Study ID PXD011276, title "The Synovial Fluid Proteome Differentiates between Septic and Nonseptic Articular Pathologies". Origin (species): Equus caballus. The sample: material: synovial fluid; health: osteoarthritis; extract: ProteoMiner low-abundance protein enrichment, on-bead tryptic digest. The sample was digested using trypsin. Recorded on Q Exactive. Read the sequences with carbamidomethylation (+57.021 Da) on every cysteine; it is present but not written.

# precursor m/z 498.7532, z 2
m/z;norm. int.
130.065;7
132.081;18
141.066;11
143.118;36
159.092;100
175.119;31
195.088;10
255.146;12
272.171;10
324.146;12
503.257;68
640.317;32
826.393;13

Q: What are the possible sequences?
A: AVWHGSSPR (prob. 99%)

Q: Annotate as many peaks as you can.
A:
  159.092 imm. W
  503.257 y5+
  143.118 a2+
  640.317 y6+
  175.119 y1+
  826.393 y7+
  324.146 internal WH
  255.146 y2-NH3+
  195.088 internal HG
  272.171 y2+

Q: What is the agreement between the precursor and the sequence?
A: The mass error is -1.9 ppm, as the calculated m/z is 498.7541.

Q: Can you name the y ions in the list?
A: y1, y2, y5, y6 and y7.

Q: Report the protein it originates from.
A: Collagen alpha-1(XV) chain (COL15A1, F6Q947), residues 1322 to 1330.